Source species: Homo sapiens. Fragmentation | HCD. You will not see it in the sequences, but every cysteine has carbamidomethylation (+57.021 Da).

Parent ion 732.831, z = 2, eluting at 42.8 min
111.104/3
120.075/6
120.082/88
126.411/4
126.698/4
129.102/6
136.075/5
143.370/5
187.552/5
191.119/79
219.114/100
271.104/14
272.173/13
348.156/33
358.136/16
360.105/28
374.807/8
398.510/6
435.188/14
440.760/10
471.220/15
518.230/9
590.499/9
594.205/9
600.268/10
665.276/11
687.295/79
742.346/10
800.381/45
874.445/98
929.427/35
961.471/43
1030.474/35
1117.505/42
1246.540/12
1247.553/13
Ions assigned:
120.082	imm(F)
191.119	a(2)
219.114	b(2)
271.104	y(2)
348.156	b(3)
358.136	y(3)
435.188	b(4)
471.220	y(4)
518.230	b(5)-H2O
600.268	y(5)
665.276	b(6)
687.295	y(6)
800.381	y(7)
929.427	y(8)
1030.474	y(9)
1117.505	y(10)
1246.540	y(11)
1247.553	y(11) 13C
Candidate: FAESTEISELSHN[+0.9840]
Match confidence: firm, 99%
Molecular formula: C62H93N15O26
Bonds covered: 10 of 12
Protein match: Thioredoxin domain-containing protein 12 (TXNDC12, O95881)
Position in protein: 76-88